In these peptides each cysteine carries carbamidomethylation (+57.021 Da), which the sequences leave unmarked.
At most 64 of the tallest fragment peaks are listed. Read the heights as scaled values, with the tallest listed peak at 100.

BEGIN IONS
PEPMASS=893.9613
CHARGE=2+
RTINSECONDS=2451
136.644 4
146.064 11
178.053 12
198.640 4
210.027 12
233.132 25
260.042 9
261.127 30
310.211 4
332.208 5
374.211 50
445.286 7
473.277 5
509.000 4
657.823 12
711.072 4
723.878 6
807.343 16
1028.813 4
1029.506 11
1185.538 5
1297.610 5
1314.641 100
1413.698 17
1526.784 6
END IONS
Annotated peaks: a2 = 233.132, b2 = 261.127, b3-64 = 310.211, b3 = 374.211, a4 = 445.286, b4 = 473.277, y11(2+) = 657.823, y8 = 1029.506, y11-17 = 1297.610, y11 = 1314.641, y12 = 1413.698, y13 = 1526.784
Sequences that fit:
* M[Oxidation]IIVPTSPYSHQELR [90%]
Modified residues: oxidation on M1
Formula: C79H127N21O24S
Theoretical neutral mass: 1785.9084 Da
Mass error: -0.2 ppm
Matched intensity: 74%
Bonds covered: 4 of 14
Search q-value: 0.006
Order not shown by the fragments: M1-I2, P5-S7, P8-R15

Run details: Proteolysis was carried out with trypsin. Spectra from Q Exactive, fragmentation method HCD.